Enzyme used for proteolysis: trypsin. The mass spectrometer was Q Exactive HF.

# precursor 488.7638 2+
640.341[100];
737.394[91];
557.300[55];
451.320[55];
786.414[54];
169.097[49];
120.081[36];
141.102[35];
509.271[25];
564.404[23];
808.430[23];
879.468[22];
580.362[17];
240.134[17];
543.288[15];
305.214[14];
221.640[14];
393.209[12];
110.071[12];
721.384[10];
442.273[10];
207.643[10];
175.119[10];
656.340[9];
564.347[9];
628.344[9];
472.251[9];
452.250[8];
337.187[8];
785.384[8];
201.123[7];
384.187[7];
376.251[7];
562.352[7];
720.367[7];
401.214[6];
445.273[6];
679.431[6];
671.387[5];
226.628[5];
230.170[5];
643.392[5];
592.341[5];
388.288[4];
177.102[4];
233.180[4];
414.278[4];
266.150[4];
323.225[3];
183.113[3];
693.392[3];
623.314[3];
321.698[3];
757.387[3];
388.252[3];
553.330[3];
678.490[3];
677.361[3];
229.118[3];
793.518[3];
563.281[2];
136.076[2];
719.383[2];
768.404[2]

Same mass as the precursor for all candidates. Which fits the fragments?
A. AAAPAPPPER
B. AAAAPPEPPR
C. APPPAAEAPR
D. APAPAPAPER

APAPAPAPER, choice D.

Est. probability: 0.90
Runners-up: PAAPAPAPER (confidence 0.05)
Peak annotations, assuming the first:
y6: 640.341
y7: 737.394
b2: 169.097
a2: 141.102
y8: 808.430
b3: 240.134
y1: 175.119
y4: 472.251
b4: 337.187
y3-NH3: 384.187
y7-NH3: 720.367
y3: 401.214
int. PAP: 266.150
y6-NH3: 623.314
int. PAPAPE: 563.281
y7-H2O: 719.383